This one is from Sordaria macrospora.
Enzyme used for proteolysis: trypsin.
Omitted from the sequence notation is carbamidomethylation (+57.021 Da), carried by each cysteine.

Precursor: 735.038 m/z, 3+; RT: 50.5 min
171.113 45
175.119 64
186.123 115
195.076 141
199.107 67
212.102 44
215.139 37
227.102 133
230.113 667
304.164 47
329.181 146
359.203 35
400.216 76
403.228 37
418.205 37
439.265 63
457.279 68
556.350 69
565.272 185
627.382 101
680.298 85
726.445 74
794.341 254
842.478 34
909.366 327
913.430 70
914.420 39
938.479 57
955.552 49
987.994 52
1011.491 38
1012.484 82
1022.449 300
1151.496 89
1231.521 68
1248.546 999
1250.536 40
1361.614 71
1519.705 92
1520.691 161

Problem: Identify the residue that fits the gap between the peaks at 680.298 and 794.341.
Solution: The gap equals 114.043 and corresponds to asparagine (N), which has a residue mass of 114.043.

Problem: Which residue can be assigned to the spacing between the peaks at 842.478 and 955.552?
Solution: Here the gap is 113.074, a match for leucine or isoleucine (L/I) with its residue mass of 113.084.

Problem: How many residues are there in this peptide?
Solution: 20 residues long.

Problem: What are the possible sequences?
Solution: TQVAVGKGTLPELDNDFNER (high)

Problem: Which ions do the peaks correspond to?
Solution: VA internal (171.113), y1 (175.119), GK internal (186.123), PE-CO internal (199.107), b2-H2O (212.102), TL internal (215.139), PE internal (227.102), b2 (230.113), y2 (304.164), b3 (329.181), b4 (400.216), y3 (418.205), y4 (565.272), y5 (680.298), y6 (794.341), b9 (842.478), y7 (909.366), b10 (955.552), y8 (1022.449), y9 (1151.496), y10-NH3 (1231.521), y10 (1248.546), y11 (1361.614), y13 (1519.705)